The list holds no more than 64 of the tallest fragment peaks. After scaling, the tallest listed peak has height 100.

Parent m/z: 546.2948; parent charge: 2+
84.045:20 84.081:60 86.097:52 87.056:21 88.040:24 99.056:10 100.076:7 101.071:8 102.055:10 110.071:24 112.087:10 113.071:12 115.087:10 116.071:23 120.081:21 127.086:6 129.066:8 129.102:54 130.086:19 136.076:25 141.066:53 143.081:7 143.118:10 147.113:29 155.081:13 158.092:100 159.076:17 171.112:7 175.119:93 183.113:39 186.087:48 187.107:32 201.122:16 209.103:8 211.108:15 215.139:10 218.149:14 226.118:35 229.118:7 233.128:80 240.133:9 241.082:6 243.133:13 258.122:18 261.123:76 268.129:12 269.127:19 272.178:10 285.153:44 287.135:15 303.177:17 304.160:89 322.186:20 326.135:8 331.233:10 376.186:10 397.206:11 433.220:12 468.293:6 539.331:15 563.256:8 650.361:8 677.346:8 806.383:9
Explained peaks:
m/z 147.11: y1 +K
m/z 218.15: y2 +A
m/z 331.23: y3 +L
m/z 468.29: y4 +H
m/z 539.33: y5 +A
m/z 211.11: b2 +(-17.03)-QV
m/z 326.14: b3 +D
m/z 129.10: y1-H2O
m/z 130.09: y1-NH3
m/z 201.12: y2-NH3
m/z 650.36: y6-NH3
m/z 84.05: a1
m/z 183.11: a2
m/z 84.08: imm K-NH3
m/z 86.10: imm L/I
m/z 88.04: imm D
m/z 101.07: imm Q
m/z 110.07: imm H
Best candidate: (-17.03)-QVDVQAHLAK
Chance of being right: 99%
PTMs: cyclisation to pyroglutamate on the N-terminus; Chemical formula: C48H78N14O15; Mass error: -1.9 ppm; Explained intensity: 28%; Cleavages seen: 7 of 9; From protein: Penicillin-binding protein 1A/1B (ponA, A0A0B6AZ34); Location: 280-289; Protein's organism: Priestia megaterium; Measured neutral mass: 1090.575 Da; Order taken from the database: Q1-V2, V4-Q5

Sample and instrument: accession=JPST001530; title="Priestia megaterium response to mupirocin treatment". The material is from Priestia megaterium NBRC 15308 = ATCC 14581. Protein digestion was performed with trypsin. Data were collected on Q Exactive.